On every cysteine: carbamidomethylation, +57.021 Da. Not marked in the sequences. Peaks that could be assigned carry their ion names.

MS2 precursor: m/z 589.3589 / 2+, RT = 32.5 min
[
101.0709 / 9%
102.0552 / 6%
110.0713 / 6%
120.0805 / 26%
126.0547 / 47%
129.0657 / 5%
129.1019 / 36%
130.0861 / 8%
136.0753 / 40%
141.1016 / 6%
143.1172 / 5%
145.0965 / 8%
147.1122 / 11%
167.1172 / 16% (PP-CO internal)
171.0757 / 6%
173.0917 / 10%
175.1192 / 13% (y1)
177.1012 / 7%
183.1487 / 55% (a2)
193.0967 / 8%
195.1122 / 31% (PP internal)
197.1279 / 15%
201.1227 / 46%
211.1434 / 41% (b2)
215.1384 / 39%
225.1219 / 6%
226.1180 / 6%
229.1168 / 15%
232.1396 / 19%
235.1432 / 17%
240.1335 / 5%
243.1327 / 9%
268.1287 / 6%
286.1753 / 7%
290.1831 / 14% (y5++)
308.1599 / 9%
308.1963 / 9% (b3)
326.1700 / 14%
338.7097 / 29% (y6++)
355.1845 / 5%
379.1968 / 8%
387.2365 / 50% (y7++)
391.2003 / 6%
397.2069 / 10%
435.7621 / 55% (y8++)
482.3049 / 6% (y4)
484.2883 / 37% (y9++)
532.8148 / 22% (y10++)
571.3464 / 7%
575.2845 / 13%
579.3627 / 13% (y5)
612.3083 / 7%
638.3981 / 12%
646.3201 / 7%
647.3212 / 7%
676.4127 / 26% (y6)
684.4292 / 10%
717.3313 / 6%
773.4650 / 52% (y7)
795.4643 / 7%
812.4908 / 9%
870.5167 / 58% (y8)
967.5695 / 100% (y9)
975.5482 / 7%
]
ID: LPPPPPPPLPR
P(correct): 0.99
Modifications: none
Bonds covered: 8 of 10
Source protein: RNA-binding protein 15 (RBM15, Q96T37)
Observed mass: 1176.703 Da

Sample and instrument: Source organism: Homo sapiens. Fragmentation | HCD.